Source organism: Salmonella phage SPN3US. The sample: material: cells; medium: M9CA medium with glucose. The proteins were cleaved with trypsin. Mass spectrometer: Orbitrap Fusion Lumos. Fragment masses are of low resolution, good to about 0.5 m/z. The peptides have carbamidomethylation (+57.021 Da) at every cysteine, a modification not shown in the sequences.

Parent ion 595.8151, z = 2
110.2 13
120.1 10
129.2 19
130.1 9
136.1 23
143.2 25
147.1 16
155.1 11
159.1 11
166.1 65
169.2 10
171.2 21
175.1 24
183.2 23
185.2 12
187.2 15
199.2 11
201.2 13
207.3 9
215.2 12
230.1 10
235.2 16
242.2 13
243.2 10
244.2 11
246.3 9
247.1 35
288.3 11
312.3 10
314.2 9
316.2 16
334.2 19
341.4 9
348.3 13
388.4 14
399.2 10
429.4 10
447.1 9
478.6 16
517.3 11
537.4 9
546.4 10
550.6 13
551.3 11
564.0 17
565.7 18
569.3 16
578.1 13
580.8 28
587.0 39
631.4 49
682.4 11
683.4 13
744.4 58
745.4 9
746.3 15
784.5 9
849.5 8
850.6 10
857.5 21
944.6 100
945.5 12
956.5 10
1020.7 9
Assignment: VM[Oxidation]SLINEAAAR, secure
Mods: oxidation on M2 | Formula: C49H87N15O17S | Theoretical neutral mass: 1189.6125 Da | Bonds covered: 9 of 10 | Neutral mass: 1189.616 Da | Stretches of unproven order: none
Assigned peaks:
110.2 13 unassigned
120.1 10 unassigned
129.2 19 unassigned
130.1 9 unassigned
136.1 23 unassigned
143.2 25 unassigned
147.1 16 unassigned
155.1 11 unassigned
159.1 11 unassigned
166.1 65 unassigned
169.2 10 unassigned
171.2 21 unassigned
175.1 24 y1
183.2 23 unassigned
185.2 12 unassigned
187.2 15 unassigned
199.2 11 unassigned
201.2 13 unassigned
207.3 9 unassigned
215.2 12 unassigned
230.1 10 unassigned
235.2 16 unassigned
242.2 13 unassigned
243.2 10 unassigned
244.2 11 unassigned
246.3 9 y2
247.1 35 b2
288.3 11 unassigned
312.3 10 unassigned
314.2 9 unassigned
316.2 16 b3-18 or y6^2
334.2 19 b3
341.4 9 unassigned
348.3 13 unassigned
388.4 14 y4
399.2 10 unassigned
429.4 10 y8^2 or b4-18
447.1 9 unassigned
478.6 16 unassigned
517.3 11 y5
537.4 9 unassigned
546.4 10 y10^2
550.6 13 unassigned
551.3 11 unassigned
564.0 17 unassigned
565.7 18 unassigned
569.3 16 unassigned
578.1 13 unassigned
580.8 28 unassigned
587.0 39 precursor-18^2
631.4 49 y6
682.4 11 unassigned
683.4 13 unassigned
744.4 58 y7
745.4 9 y7+i
746.3 15 unassigned
784.5 9 unassigned
849.5 8 unassigned
850.6 10 unassigned
857.5 21 y8
944.6 100 y9
945.5 12 unassigned
956.5 10 unassigned
1020.7 9 unassigned